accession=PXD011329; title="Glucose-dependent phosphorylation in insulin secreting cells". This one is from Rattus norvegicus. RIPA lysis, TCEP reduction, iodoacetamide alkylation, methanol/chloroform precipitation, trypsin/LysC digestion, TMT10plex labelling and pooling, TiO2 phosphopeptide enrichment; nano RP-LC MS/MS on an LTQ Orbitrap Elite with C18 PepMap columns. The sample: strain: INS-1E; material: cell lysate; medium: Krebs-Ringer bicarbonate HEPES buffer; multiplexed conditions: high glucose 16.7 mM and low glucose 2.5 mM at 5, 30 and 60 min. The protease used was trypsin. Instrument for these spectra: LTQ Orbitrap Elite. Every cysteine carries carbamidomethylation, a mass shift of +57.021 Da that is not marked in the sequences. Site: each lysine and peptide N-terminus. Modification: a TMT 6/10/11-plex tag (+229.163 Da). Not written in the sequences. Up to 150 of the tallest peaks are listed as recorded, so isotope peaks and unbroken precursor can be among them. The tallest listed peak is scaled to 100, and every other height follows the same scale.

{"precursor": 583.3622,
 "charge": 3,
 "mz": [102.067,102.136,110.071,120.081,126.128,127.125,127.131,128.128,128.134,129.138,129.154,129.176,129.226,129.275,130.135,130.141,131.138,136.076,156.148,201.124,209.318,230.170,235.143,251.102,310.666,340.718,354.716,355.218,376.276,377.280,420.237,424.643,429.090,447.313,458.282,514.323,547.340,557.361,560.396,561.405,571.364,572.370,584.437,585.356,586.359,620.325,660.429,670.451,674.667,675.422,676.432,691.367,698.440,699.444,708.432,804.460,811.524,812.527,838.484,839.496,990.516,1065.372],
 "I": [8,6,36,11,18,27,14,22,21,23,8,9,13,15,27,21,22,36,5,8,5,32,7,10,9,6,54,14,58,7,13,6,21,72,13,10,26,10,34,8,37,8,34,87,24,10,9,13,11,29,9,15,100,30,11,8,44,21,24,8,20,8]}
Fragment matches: 126.128 [tag reporter]; 127.125 [tag reporter]; 127.131 [tag reporter]; 128.128 [tag reporter]; 128.134 [tag reporter]; 129.138 [tag reporter]; 130.135 [tag reporter]; 130.141 [tag reporter]; 131.138 [tag reporter]; 136.076 [Y immonium]; 230.170 [intact tag]; 376.276 [y1]; 377.280 [y1 isotope]; 447.313 [y2]; 514.323 [b4]; 557.361 [a5]; 560.396 [y3]; 561.405 [y3 isotope]; 585.356 [b5]; 586.359 [b5 isotope]; 675.422 [y4]; 698.440 [b6]; 699.444 [b6 isotope]; 811.524 [b7]; 812.527 [b7 isotope]; 838.484 [y5]
Match: GAVGALLVYDIAK - 99%
Modified residues: only the fixed ones; Elemental formula: C76[13C]8H140N16[15N]2O21; Monoisotopic mass: 1747.0650 Da; Mass error: -0.1 ppm; Matched intensity: 62%; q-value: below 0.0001; Observed mass: 1747.065 Da; Order not fixed by the main ion series: G1-G4